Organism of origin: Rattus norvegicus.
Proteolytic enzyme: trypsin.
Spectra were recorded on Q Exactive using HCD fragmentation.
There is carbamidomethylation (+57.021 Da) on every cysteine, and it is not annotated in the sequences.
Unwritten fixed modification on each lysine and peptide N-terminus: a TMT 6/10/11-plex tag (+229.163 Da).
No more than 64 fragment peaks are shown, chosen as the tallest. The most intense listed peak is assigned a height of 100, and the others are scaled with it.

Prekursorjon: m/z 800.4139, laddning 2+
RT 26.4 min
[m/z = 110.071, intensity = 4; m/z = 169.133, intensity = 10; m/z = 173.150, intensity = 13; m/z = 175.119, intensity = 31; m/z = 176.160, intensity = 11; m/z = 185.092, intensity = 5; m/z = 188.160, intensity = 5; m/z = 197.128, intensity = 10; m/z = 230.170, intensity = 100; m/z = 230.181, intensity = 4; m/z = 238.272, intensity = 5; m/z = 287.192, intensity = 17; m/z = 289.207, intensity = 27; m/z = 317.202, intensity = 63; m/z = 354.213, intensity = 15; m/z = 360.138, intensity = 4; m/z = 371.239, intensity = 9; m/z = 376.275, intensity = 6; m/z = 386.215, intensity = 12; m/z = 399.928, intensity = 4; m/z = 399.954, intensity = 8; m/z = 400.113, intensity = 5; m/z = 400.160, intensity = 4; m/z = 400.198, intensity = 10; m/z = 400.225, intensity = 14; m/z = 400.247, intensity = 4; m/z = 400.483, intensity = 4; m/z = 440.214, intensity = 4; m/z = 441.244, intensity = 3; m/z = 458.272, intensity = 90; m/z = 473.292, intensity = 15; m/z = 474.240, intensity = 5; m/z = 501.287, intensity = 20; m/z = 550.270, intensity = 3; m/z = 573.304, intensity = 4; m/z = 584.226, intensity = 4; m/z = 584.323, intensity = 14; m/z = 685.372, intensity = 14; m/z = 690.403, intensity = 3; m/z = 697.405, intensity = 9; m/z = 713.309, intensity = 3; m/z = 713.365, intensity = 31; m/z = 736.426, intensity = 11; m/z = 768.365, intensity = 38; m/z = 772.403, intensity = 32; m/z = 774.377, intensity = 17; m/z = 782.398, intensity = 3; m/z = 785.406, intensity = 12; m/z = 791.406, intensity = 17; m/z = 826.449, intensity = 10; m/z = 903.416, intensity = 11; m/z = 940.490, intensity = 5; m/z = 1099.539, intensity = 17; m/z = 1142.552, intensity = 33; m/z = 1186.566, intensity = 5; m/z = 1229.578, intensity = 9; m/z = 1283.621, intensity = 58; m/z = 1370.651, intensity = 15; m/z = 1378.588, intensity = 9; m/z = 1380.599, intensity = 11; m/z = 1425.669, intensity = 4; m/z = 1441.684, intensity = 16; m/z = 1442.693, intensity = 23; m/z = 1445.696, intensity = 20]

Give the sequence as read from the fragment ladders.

In neutral form, the 2+ precursor at m/z 800.4139 has a mass of 1598.813 Da.

Reading the y ions from the C-terminus, with water plus a proton (19.018) as the start:
y1 175.119: +156.101 = R
y3 371.239: +196.120 = perhaps P + V (order unknown)
y4 458.272: +87.033 = S
y5 573.304: +115.032 = D
y7 774.377: +201.073 = perhaps N + S (order unknown)
y8 903.416: +129.039 = E
y10 1099.539: +196.123 = perhaps P + V (order unknown)
y11 1186.566: +87.027 = S
y12 1283.621: +97.055 = P
Gap from the last y ion to MH+: 316.20 = S with the terminal +229.16

Series: b; read from: N-terminus; start: a proton (1.007):
b1 317.202: +316.195 = S with the terminal +229.16
b3 501.287: +184.085 = perhaps P + S (order unknown)
b5 697.405: +196.118 = perhaps P + V (order unknown)
b6 826.449: +129.044 = E
b7 940.490: +114.041 = N
b9 1142.552: +202.062 = perhaps A + M, or D + S (order unknown)
b10 1229.578: +87.026 = S
Step from the last b ion to MH+ less water: 352.23 = an unresolved gap

From b 940.490, y 573.304 and the neutral mass: 87.03 = S

Putting the steps together: SPS[196.118]ENSDS[196.120]R. This is not a full sequence.

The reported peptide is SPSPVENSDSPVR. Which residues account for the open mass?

The gap of 196.118 is PV, calculated 196.121.
The gap of 196.120 is PV, calculated 196.121.
Total: 1598.810 Da calculated, 1598.813 Da from the precursor.

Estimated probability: 99%
Fragment assignments: 169.133 int. PV-28 | 175.119 y1 | 185.092 int. PS | 197.128 int. PV | 230.170 cleaved tag | 289.207 a1 | 317.202 b1 | 354.213 y3-17 | 371.239 y3 | 440.214 int. PVEN | 441.244 y4-17 | 458.272 y4 | 473.292 a3 | 501.287 b3 | 550.270 y10^2 | 573.304 y5 | 697.405 b5 | 774.377 y7 | 791.406 precursor-18^2 | 826.449 b6 | 903.416 y8 | 940.490 b7 | 1099.539 y10 | 1142.552 b9 | 1186.566 y11 | 1229.578 b10 | 1283.621 y12